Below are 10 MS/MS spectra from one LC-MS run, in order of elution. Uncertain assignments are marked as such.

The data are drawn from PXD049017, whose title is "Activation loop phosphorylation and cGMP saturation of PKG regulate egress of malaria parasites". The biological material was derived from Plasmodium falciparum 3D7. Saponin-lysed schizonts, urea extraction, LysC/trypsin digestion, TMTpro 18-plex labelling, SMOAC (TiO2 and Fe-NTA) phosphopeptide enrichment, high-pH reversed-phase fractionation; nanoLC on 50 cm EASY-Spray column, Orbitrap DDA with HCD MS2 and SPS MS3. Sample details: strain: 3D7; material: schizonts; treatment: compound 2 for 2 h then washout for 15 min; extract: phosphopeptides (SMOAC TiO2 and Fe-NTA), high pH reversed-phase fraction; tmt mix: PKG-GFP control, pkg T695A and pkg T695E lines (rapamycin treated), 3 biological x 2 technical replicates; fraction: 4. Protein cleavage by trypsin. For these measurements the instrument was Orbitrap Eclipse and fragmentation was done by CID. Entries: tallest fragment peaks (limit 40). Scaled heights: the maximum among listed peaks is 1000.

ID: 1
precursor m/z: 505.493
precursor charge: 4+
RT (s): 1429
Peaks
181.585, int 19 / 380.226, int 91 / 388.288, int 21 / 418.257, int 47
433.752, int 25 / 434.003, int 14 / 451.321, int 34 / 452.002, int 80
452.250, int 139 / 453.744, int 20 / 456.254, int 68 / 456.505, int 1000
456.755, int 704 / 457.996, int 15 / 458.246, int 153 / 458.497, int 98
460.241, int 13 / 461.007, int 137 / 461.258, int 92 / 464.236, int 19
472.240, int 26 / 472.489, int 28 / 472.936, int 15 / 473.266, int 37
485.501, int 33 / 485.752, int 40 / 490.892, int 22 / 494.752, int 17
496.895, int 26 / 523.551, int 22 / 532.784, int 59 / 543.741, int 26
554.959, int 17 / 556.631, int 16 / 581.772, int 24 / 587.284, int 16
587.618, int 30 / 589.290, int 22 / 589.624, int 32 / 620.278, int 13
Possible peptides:
1. [TMTpro]-RSQT[Phospho]C[Carbamidomethyl]S[Phospho]NNRK[TMTpro], possible
2. [TMTpro]-RS[Phospho]QTC[Carbamidomethyl]S[Phospho]NNRK[TMTpro], possible
Same sequence; the site is what is uncertain.
From protein: Guanylate cyclase alpha (GCalpha, Q8IHY1)
Neutral mass: 2017.943 Da
Fragment ions for the first candidate: 380.226 -> b4-H3PO4++, 418.257 -> y4++, 451.321 -> y1+, 460.241 -> b5-H3PO4++, 523.551 -> b9+++, 532.784 -> y6-H3PO4++, 543.741 -> b6-H3PO4++, 581.772 -> y6++

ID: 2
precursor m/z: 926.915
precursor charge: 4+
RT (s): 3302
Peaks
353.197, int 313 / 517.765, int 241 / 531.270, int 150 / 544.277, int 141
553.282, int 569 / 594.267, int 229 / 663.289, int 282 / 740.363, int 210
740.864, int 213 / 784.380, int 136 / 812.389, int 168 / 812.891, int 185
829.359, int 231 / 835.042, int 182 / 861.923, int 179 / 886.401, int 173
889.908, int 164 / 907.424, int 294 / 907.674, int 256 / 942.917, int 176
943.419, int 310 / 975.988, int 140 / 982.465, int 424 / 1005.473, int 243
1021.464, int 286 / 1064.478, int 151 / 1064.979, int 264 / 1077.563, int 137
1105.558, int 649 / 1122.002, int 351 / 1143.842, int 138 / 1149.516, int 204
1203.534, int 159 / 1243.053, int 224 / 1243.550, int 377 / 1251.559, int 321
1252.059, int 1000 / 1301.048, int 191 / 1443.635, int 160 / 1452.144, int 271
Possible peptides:
1. [TMTpro]-REDNNTAPYNSGVNLSSSSNFRNDS[Phospho]SSNMR, likely
Neutral mass: 3703.631 Da
Fragment ions: 353.197 -> b3++, 517.765 -> b6++, 544.277 -> b7-H2O++, 553.282 -> b7++, 594.267 -> y5+, 663.289 -> y6-H3PO4+, 740.363 -> b10++, 740.864 -> b10++ iso1, 812.389 -> b12++, 812.891 -> b12++ iso1, 829.359 -> y15-H3PO4++, 861.923 -> b13++, 942.917 -> y17-H3PO4++, 943.419 -> y17-H3PO4++ iso1, 1064.478 -> y20-H3PO4++, 1064.979 -> y20-H3PO4++ iso1, 1077.563 -> a7+, 1105.558 -> b7+, 1251.559 -> y23-H3PO4++

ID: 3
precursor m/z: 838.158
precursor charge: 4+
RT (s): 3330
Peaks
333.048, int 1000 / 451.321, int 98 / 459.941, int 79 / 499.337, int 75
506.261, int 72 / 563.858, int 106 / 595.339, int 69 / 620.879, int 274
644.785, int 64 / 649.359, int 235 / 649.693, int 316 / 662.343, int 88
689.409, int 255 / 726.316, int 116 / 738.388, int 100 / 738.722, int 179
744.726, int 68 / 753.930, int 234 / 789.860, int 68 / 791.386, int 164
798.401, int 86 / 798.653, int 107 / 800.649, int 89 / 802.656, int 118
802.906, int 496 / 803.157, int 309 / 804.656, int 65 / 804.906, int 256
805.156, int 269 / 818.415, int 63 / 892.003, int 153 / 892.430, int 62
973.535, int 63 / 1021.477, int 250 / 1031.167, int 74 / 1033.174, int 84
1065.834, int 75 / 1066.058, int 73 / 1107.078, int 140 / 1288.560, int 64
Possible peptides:
1. [TMTpro]-NNEETETS[Phospho]DYYIEHNENK[TMTpro]K[TMTpro], likely
2. [TMTpro]-NNEETET[Phospho]SDYYIEHNENK[TMTpro]K[TMTpro], unlikely
Same sequence; the site is what is uncertain.
From protein: Uncharacterized protein (PF3D7_1021700, Q8IJI6)
Neutral mass: 3348.603 Da
Fragment ions for the first candidate: 451.321 -> y1+, 459.941 -> y6+++, 499.337 -> y3++, 563.858 -> y4++, 620.879 -> y5++, 649.359 -> y10+++, 649.693 -> y10+++ iso1, 662.343 -> b3+, 689.409 -> y6++, 753.930 -> y7++, 791.386 -> b4+, 892.003 -> y9++, 892.430 -> b5+, 973.535 -> y10++, 1021.477 -> b6+

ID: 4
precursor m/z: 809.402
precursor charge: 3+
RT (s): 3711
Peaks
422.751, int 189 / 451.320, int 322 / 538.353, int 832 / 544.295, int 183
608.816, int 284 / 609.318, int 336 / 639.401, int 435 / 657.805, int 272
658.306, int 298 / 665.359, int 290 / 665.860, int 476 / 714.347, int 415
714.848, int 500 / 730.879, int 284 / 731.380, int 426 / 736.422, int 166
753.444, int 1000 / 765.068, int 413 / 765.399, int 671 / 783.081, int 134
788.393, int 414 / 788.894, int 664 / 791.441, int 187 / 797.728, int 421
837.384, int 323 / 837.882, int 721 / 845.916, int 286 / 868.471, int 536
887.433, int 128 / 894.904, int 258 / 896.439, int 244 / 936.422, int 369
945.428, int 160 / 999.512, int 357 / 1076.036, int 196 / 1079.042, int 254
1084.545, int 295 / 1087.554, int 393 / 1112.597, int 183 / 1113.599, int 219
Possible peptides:
1. [TMTpro]-RLSNS[Phospho]NEELMDNTSK[TMTpro], likely
2. [TMTpro]-RLS[Phospho]NSNEELMDNTSK[TMTpro], unlikely
Same sequence; the site is what is uncertain.
From protein: WD repeat-containing protein, putative (PF3D7_1004200, Q8IJZ5)
Neutral mass: 2425.184 Da
Fragment ions for the first candidate: 422.751 -> b5-H3PO4++, 451.320 -> y1+, 538.353 -> y2+, 544.295 -> b7-H3PO4++, 608.816 -> b8-H3PO4++, 609.318 -> b8-H3PO4++ iso1, 639.401 -> y3+, 657.805 -> b8++, 658.306 -> b8++ iso1, 665.359 -> b9-H3PO4++, 714.347 -> b9++, 714.848 -> b9++ iso1, 730.879 -> b10-H3PO4++, 731.380 -> b10-H3PO4++ iso1, 736.422 -> y4-NH3+, 753.444 -> y4+, 788.393 -> b11-H3PO4++, 788.894 -> b11-H3PO4++ iso1, 837.384 -> b11++, 868.471 -> y5+, 936.422 -> b13-NH3++, 999.512 -> y6+, 1112.597 -> y7+, 1113.599 -> y7+ iso1

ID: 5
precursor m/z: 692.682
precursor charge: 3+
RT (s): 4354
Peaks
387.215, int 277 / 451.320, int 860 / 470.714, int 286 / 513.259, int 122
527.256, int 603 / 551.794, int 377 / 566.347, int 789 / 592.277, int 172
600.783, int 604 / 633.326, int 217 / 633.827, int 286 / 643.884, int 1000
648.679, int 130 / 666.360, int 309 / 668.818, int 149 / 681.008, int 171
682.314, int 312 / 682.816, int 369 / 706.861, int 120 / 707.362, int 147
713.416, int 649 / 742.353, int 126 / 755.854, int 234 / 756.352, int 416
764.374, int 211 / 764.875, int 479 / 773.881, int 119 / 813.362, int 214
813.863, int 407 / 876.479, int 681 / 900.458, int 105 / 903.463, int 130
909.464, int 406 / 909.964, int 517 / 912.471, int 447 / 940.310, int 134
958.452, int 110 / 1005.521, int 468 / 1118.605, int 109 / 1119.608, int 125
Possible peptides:
1. [TMTpro]-RES[Phospho]NSIEYFDK[TMTpro], possible
2. [TMTpro]-RESNS[Phospho]IEYFDK[TMTpro], unlikely
Same sequence; the site is what is uncertain.
From protein: Vacuolar protein sorting-associated protein 9, putative (PF3D7_0815800, Q8IAZ5)
Neutral mass: 2075.024 Da
Fragment ions for the first candidate: 387.215 -> b4-H3PO4++, 451.320 -> y1+, 470.714 -> b5-H2O++, 527.256 -> b6-H2O++, 551.794 -> b7-H3PO4++, 566.347 -> y2+, 600.783 -> b7++, 633.326 -> b8-H3PO4++, 633.827 -> b8-H3PO4++ iso1, 682.314 -> b8++, 682.816 -> b8++ iso1, 706.861 -> b9-H3PO4++, 707.362 -> b9-H3PO4++ iso1, 713.416 -> y3+, 755.854 -> b9++, 756.352 -> b9++ iso1, 764.374 -> b10-H3PO4++, 813.362 -> b10++, 813.863 -> b10++ iso1, 876.479 -> y4+, 1005.521 -> y5+, 1118.605 -> y6+, 1119.608 -> y6+ iso1

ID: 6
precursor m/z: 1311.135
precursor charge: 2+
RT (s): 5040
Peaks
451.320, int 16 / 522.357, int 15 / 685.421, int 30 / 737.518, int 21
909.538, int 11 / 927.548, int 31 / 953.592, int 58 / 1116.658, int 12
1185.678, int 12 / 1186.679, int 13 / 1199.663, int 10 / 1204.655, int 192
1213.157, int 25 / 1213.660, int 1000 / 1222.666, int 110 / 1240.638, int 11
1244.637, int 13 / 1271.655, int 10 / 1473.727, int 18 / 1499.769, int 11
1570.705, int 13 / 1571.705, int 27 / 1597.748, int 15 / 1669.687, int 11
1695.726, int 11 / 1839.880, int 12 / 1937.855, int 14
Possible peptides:
1. [TMTpro]-K[TMTpro]TDYS[Phospho]S[Phospho]EDEIYAK[TMTpro], probable
Molecular formula: C91[13C]21H178N18[15N]6O42P2
Cleavages seen: 7 of 12
From protein: Uncharacterized protein (PF3D7_0704300, A0A143ZVW7)
Neutral mass: 2620.255 Da
Fragment ions: 451.320 -> y1+, 522.357 -> y2+, 685.421 -> y3+, 737.518 -> b1+, 909.538 -> y5-H2O+, 927.548 -> y5+, 953.592 -> b3+, 1116.658 -> b4+, 1185.678 -> b5-H3PO4+, 1186.679 -> b5-H3PO4+ iso1, 1240.638 -> y8-H3PO4+, 1570.705 -> y10-H3PO4+

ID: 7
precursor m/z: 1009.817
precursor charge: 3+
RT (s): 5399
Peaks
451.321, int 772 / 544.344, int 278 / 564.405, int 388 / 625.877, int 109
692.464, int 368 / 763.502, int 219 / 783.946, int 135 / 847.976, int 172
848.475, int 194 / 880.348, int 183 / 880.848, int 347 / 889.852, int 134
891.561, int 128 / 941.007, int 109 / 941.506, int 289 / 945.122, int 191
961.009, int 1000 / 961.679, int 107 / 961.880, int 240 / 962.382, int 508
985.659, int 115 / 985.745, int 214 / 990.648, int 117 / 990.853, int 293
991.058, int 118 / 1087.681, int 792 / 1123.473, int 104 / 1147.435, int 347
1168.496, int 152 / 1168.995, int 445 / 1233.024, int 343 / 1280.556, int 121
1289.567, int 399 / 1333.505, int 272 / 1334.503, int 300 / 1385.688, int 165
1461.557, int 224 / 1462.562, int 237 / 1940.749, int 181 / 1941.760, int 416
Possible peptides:
1. [Acetyl]-SDHEMYDNIDAGASQTYPVQAGAIK[TMTpro], probable
Molecular formula: C124[13C]7H200N32[15N]2O46S
Cleavages seen: 10 of 24
From protein: Eukaryotic translation initiation factor 5A (PF3D7_1204300, Q8I603)
Neutral mass: 3026.429 Da
Fragment ions: 451.321 -> y1+, 544.344 -> y8++, 564.405 -> y2+, 625.877 -> y9++, 692.464 -> y4+, 763.502 -> y5+, 783.946 -> y12++, 847.976 -> y14++, 848.475 -> y14++ iso1, 880.348 -> b16-H2O++, 880.848 -> b16-NH3++, 891.561 -> y6+, 941.007 -> y16++, 961.880 -> b17-H2O++, 962.382 -> b17-H2O++ iso1, 1087.681 -> y8+, 1147.435 -> b9+, 1168.496 -> b21++, 1280.556 -> b24-NH3++, 1333.505 -> b11+, 1334.503 -> b11+ iso1, 1461.557 -> b13+, 1462.562 -> b13+ iso1, 1940.749 -> b17+, 1941.760 -> b17+ iso1

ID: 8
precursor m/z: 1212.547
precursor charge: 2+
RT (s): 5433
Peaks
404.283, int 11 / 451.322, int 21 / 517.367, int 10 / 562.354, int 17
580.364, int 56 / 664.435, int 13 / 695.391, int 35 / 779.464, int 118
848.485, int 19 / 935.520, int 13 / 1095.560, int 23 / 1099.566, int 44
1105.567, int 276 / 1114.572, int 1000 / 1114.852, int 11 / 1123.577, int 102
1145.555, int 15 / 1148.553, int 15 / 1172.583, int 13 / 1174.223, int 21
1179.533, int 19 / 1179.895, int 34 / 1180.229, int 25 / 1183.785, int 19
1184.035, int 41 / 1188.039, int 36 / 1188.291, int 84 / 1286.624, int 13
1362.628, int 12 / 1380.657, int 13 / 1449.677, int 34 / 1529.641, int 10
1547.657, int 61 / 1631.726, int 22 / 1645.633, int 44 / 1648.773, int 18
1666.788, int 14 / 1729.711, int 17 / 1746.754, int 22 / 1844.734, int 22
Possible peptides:
1. [TMTpro]-VLFDS[Phospho]SS[Phospho]EREDDEK[TMTpro], probable
2. [TMTpro]-VLFDS[Phospho]S[Phospho]SEREDDEK[TMTpro], unlikely
Same sequence; the site is what is uncertain.
Molecular formula: C84[13C]14H158N20[15N]4O42P2
Cleavages seen: 8 of 13
From protein: ATP-dependent RNA helicase DDX60, putative (PF3D7_0903400, Q8I3B4)
Neutral mass: 2423.079 Da
Fragment ions for the first candidate: 404.283 -> b1+, 451.322 -> y1+, 517.367 -> b2+, 562.354 -> y2-H2O+, 580.364 -> y2+, 664.435 -> b3+, 695.391 -> y3+, 779.464 -> b4+, 848.485 -> b5-H3PO4+, 935.520 -> b6-H3PO4+, 1095.560 -> y6+, 1380.657 -> y9-H3PO4+, 1547.657 -> y10-H3PO4+, 1631.726 -> b11-H3PO4+, 1645.633 -> y10+, 1729.711 -> b11+, 1746.754 -> b12-H3PO4+, 1844.734 -> b12+

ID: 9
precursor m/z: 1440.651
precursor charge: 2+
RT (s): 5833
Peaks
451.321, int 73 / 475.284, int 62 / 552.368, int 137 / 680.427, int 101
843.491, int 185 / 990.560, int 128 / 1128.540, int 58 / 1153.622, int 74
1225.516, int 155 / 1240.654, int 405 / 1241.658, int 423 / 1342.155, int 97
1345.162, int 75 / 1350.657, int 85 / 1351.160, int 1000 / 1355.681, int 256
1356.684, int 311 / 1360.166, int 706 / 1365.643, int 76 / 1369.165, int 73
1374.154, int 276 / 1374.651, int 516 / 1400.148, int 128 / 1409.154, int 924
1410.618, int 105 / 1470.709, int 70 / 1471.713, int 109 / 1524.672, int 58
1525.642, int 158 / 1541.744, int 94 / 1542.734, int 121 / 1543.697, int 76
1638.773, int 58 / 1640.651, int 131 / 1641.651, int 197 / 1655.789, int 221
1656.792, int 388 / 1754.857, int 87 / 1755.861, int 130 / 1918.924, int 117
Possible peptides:
1. [TMTpro]-STNEM[Oxidation]Y[Phospho]VNADDSYFYQTK[TMTpro], likely
2. [TMTpro]-S[Phospho]TNEM[Oxidation]YVNADDSYFYQTK[TMTpro], unlikely
3. [TMTpro]-ST[Phospho]NEM[Oxidation]YVNADDSYFYQTK[TMTpro], unlikely
Same sequence; the site is what is uncertain.
From protein: Protein CINCH (PF3D7_0407800, Q9U0K8)
Neutral mass: 2879.287 Da
Fragment ions for the first candidate: 451.321 -> y1+, 475.284 -> b2-H2O+, 552.368 -> y2+, 680.427 -> y3+, 843.491 -> y4+, 990.560 -> y5+, 1153.622 -> y6+, 1225.516 -> b7+, 1240.654 -> y7+, 1241.658 -> y7+ iso1, 1355.681 -> y8+, 1356.684 -> y8+ iso1, 1470.709 -> y9+, 1471.713 -> y9+ iso1, 1541.744 -> y10+, 1542.734 -> y10+ iso1, 1638.773 -> y11-NH3+, 1640.651 -> b11+, 1641.651 -> b11+ iso1, 1655.789 -> y11+, 1656.792 -> y11+ iso1, 1754.857 -> y12+, 1755.861 -> y12+ iso1

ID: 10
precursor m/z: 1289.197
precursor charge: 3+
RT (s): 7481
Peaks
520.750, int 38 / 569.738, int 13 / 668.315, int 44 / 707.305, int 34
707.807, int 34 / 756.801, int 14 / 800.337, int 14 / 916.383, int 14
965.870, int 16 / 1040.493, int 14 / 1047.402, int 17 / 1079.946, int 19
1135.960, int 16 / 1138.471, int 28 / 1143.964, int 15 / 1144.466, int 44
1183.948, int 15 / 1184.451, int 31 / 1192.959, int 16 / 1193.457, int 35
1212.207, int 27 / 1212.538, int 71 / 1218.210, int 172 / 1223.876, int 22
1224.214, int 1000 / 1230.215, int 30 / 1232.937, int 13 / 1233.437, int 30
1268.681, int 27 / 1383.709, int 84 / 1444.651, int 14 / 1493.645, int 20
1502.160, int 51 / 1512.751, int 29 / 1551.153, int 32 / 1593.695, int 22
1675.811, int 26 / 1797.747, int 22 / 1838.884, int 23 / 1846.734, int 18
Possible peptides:
1. [TMTpro]-SLSSTFNNIDEYYYS[Phospho]ADEEDTRDNS[Phospho]FYR, possible
2. [TMTpro]-SLSSTFNNIDEYYYS[Phospho]ADEEDT[Phospho]RDNSFYR, unlikely
3. [TMTpro]-SLSSTFNNIDEYYY[Phospho]SADEEDTRDNS[Phospho]FYR, unlikely
Same sequence; the site is what is uncertain.
From protein: choline-phosphate cytidylyltransferase (PF3D7_1316600, Q8IEE9)
Neutral mass: 3864.569 Da
Fragment ions for the first candidate: 520.750 -> y8-H3PO4++, 569.738 -> y8++, 668.315 -> y5-H3PO4+, 707.305 -> y11-H3PO4++, 707.807 -> y11-H3PO4++ iso1, 800.337 -> y13-H3PO4++, 1040.493 -> y8-H3PO4+, 1138.471 -> y8+, 1192.959 -> y18-H3PO4++, 1193.457 -> y18-H3PO4++ iso1, 1232.937 -> y18-H2O++, 1233.437 -> y18-NH3++, 1268.681 -> b9+, 1383.709 -> b10+, 1512.751 -> b11+, 1675.811 -> b12+, 1838.884 -> b13+